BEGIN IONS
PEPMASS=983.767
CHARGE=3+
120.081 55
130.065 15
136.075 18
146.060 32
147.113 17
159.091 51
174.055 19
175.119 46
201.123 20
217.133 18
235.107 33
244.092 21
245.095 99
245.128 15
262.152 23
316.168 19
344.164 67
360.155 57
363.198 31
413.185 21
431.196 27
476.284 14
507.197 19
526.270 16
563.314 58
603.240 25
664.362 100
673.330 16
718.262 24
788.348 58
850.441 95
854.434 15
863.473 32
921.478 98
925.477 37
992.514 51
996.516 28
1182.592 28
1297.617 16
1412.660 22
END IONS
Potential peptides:
1) DFPM(+15.99)VSIEDPFDQDDW(+3.99)AAWTSLTSR	fairly high
Mods: oxidation on M4 and oxidation to kynurenine on W16; Elemental formula: C130H185N31O46S; Calculated monoisotopic mass: 2948.2811 Da; Share of listed intensity explained: 72%; Backbone bonds with an ion: 12 of 24; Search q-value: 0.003; Stretches of unproven order: D1-P3, M4-D14
Fragment assignments: 120.08: immonium F, 159.09: immonium W, 175.12: y1, 201.12: internal SI, 235.11: a2, 244.09: internal DQ, 245.10: b2-H2O, 245.13: y2-NH3, 262.15: y2, 344.16: internal PM(+15.99)V, 360.16: b3, 363.20: y3, 431.20: internal PM(+15.99)VS, 476.28: y4, 563.31: y5, 603.24: internal PFDQD, 664.36: y6, 718.26: internal PFDQDD, 850.44: y7, 921.48: y8, 992.51: y9, 1182.59: y10, 1297.62: y11

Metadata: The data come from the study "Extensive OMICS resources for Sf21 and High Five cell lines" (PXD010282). Species in the dataset: Spodoptera frugiperda and Trichoplusia ni. Experimental condition: strain: Sf21; material: cells; extract: tryptic peptides, high pH reversed-phase prefractionated; method: MaxQuant Andromeda peak list, HCD FTMS. Cleavage enzyme: trypsin. The peak lists were processed by MaxQuant, which moves fragments of known charge to their 1+ m/z.